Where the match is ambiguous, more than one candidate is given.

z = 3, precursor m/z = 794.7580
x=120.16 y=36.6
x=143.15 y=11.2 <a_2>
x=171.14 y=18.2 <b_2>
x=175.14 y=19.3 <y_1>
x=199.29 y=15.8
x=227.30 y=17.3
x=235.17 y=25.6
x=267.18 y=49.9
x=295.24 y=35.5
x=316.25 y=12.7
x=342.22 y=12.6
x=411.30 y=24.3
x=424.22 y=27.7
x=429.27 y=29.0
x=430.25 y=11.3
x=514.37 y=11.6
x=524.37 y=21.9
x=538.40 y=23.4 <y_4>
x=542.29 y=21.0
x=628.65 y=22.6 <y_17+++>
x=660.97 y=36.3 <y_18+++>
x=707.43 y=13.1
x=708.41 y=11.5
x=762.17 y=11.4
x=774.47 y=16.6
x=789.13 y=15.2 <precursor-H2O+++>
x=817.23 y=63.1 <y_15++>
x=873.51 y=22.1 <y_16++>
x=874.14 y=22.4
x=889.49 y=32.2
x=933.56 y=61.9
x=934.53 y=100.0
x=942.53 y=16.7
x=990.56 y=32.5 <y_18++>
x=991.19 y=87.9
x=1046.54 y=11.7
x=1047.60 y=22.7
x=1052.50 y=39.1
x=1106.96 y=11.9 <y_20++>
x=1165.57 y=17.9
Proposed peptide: VAMTPHIAAVTRPAEAIDYISR (confidence 90%)
Modified residues: none; Chemical formula: C105H172N30O31S; Matched intensity: 25%; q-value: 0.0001; Observed mass: 2381.252 Da; Order taken from the database: V1-A2, M3-T4, A8-D18, Y19-S21

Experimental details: Sample from Salmonella phage SPN3US. Recorded for this sample: material: cells; medium: M9CA medium with glucose. The proteins underwent trypsin digestion. The mass spectrometer used for acquisition was Orbitrap Fusion Lumos. Fragments were measured at unit resolution, so match them within 0.5 m/z.